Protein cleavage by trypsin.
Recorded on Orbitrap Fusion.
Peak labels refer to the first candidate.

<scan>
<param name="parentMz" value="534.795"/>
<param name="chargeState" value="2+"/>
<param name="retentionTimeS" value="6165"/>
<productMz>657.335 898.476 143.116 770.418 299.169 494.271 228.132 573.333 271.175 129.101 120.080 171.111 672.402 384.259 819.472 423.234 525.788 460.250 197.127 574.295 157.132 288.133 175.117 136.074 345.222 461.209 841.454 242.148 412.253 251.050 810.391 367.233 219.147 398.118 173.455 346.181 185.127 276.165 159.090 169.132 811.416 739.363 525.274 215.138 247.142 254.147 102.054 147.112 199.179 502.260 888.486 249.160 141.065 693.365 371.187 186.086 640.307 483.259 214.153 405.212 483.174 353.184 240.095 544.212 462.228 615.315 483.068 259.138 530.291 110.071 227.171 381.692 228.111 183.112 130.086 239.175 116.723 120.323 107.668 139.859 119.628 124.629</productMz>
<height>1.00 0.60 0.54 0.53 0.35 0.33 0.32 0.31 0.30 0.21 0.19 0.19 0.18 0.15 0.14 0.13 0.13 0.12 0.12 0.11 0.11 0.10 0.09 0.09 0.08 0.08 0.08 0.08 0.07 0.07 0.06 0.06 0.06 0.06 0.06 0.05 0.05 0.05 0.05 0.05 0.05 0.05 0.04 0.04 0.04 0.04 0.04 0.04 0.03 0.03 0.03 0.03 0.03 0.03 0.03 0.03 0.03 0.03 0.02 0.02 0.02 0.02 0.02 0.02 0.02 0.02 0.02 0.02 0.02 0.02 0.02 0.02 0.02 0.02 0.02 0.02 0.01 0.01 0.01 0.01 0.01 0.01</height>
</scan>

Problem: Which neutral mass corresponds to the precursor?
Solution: Neutral mass = 2 × (m/z − 1.00728) = 1067.575 Da.

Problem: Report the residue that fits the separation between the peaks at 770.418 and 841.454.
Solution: Spacing 71.036 -> alanine (A), residue mass 71.037.

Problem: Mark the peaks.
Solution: 175.117 -> y1 +R; 276.165 -> y2 +T; 423.234 -> y3 +F; 494.271 -> y4 +A; 657.335 -> y5 +Y; 770.418 -> y6 +I; 841.454 -> y7 +A; 898.476 -> y8 +G; 171.111 -> b2 +GL; 228.132 -> b3 +G; 299.169 -> b4 +A; 412.253 -> b5 +I; 259.138 -> y2-NH3; 640.307 -> y5-NH3; 143.116 -> a2; 271.175 -> a4; 384.259 -> a5; 525.788 -> precursor-H2O++; 157.132 -> internal AI-CO; 185.127 -> internal AI; 242.148 -> internal LGA; 405.212 -> internal GAIY; 120.080 -> imm. F; 136.074 -> imm. Y

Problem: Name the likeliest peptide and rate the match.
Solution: {"GLGAIYAFTR": "high, 99%"}

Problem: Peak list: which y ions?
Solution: y1, y2, y3, y4, y5, y6, y7 and y8.

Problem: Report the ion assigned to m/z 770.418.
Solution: Ion: y6. m/z: 770.418. Corresponds to the last 6 residues (IYAFTR), charge 1+.

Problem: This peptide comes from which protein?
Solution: Putative diaminopropionate ammonia-lyase (CLOSTASPAR_05265, C0D7L8, [Clostridium] asparagiforme), residues 101 to 110.